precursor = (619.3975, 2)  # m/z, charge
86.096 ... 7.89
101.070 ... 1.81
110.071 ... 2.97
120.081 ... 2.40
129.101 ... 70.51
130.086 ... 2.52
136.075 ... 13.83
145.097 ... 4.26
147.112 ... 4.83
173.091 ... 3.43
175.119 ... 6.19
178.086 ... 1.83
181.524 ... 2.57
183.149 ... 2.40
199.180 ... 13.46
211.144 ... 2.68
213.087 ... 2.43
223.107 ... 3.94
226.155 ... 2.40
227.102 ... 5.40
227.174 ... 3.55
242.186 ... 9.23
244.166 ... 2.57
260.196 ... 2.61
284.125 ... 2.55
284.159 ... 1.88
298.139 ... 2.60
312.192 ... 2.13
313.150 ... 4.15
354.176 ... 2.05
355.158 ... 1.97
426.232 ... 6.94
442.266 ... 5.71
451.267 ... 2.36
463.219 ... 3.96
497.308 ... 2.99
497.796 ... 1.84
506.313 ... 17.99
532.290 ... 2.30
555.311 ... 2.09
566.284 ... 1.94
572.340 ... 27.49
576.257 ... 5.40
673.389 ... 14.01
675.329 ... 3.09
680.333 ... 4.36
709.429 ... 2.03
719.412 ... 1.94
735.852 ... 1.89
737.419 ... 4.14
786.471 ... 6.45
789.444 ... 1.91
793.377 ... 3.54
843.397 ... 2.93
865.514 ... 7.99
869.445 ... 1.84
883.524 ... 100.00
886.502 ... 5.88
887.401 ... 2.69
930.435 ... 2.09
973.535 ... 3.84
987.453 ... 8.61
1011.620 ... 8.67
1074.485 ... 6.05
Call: LLKPLTPSQLK, confident, 99%
Modified residues: none | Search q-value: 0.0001 | Protein: Activating signal cointegrator 1 complex subunit 3 family 1 ASCC3L1, putative (TGME49_223390, S8G5E6) | Species: Toxoplasma gondii | Neutral mass: 1236.780 Da | Order taken from the database: P7-Q9
Marked peaks: 147.112 is y1, 260.196 is y2, 572.340 is y5, 673.389 is y6, 786.471 is y7, 883.524 is y8, 442.266 is y8^2, 1011.620 is y9, 506.313 is y9^2, 227.174 is b2, 129.101 is y1-H2O, 130.086 is y1-NH3, 242.186 is y2-H2O, 555.311 is y5-NH3, 865.514 is y8-H2O, 497.308 is y9-H2O^2, 497.796 is y9-NH3^2, 199.180 is a2, 183.149 is internal PL-CO, 211.144 is internal PL, 226.155 is internal KP, 312.192 is internal PLT, 313.150 is internal PSQ, 426.232 is internal PSQL, 86.096 is immonium L/I, 101.070 is immonium Q

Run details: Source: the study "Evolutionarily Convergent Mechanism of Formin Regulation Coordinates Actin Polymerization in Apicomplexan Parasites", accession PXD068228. In terms of species, the sample is from Toxoplasma gondii ME49. The peptides result from digestion with trypsin. The data come from Orbitrap Eclipse.